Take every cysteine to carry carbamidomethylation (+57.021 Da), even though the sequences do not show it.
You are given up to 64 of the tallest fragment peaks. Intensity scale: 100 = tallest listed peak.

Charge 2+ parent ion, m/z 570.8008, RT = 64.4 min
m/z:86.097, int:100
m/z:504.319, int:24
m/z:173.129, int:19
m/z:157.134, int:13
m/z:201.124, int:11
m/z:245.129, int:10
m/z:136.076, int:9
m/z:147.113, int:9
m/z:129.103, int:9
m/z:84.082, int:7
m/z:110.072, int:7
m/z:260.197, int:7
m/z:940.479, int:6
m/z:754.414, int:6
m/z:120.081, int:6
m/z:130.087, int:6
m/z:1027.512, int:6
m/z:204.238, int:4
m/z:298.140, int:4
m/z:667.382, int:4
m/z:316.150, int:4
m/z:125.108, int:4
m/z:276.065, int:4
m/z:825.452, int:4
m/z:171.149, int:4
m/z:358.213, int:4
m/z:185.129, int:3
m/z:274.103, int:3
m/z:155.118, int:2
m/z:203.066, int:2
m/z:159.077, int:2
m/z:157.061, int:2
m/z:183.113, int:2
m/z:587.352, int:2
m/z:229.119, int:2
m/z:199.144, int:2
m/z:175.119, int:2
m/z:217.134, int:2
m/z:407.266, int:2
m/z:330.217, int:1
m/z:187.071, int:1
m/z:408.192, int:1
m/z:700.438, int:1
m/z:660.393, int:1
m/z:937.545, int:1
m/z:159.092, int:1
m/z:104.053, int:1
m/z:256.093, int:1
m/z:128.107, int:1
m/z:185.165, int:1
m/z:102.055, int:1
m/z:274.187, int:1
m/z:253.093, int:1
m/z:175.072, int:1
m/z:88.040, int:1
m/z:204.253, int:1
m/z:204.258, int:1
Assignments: y1 = 147.11; y2 = 260.20; y3 = 407.27; y4 = 504.32; y5 = 667.38; y6 = 754.41; y7 = 825.45; y8 = 940.48; y9 = 1027.51; b2 = 201.12; b3 = 316.15; y1-H2O = 129.10; y1-NH3 = 130.09; b2-H2O = 183.11; b3-H2O = 298.14; a2 = 173.13; internal-AS = 159.08; internal-SD-CO = 175.07; internal-DA = 187.07; internal-SD = 203.07; internal-PF-CO = 217.13; internal-PF = 245.13; internal-SDA-H2O = 256.09; internal-SDA = 274.10; internal-PFL = 358.21; internal-YPF = 408.19; imm K-NH3 = 84.08; imm L/I = 86.10; imm D = 88.04; imm F = 120.08; imm Y = 136.08
Likeliest peptide: LSDASYPFLK
Estimated confidence: 50%
Alternatives: LSDASYPFIK (confidence 50%)
Leucine and isoleucine cannot be told apart here.
Measured neutral mass: 1139.587 Da

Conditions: The digestion used trypsin. Acquisition instrument: Q Exactive.